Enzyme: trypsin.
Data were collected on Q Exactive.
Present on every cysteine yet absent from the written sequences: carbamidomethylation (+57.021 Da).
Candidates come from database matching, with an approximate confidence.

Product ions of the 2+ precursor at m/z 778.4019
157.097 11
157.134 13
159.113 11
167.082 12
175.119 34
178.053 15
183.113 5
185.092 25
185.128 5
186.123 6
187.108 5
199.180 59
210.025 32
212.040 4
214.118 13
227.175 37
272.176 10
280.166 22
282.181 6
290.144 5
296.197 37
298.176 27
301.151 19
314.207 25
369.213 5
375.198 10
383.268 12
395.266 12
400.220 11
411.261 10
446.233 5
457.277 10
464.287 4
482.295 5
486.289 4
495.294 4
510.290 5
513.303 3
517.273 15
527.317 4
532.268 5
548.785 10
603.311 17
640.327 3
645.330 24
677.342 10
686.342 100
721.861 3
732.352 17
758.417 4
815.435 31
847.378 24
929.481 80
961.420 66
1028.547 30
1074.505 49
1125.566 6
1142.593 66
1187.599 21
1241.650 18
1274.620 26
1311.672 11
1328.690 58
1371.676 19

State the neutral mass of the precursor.
Taking the proton mass 1.00728 off the m/z and then multiplying by 2 gives 1554.789 Da.

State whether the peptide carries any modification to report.
No, none.

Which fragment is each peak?
mz,ion
175.119,y1+
290.144,y2+
532.268,y4+
603.311,y5+
732.352,y6+
847.378,y7+
961.420,y8+
1074.505,y9+
1187.599,y10+
1274.620,y11+
1371.676,y12+
686.342,y12++
721.861,y13++
185.128,b2+
282.181,b3+
369.213,b4+
482.295,b5+
677.342,y12-H2O++
464.287,b5-H2O+
157.134,a2+
280.166,int(PSL-H2O)
298.176,int(PSL)
411.261,int(PSLL)
640.327,int(PSLLND)

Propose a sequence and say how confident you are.
LAPSLLNDEAEIDR [0.99]
Further peaks fit a co-eluting peptide: IISVNVNGIQAAAER [z=2] - b2+ 227.175, b3+ 314.207, y3+ 375.198, y4+ 446.233, y5+ 517.273, b5+ 527.317, y6+ 645.330, y7+ 758.417, y8+ 815.435, y9+ 929.481, y10+ 1028.547, y11+ 1142.593, y12+ 1241.650, y13+ 1328.690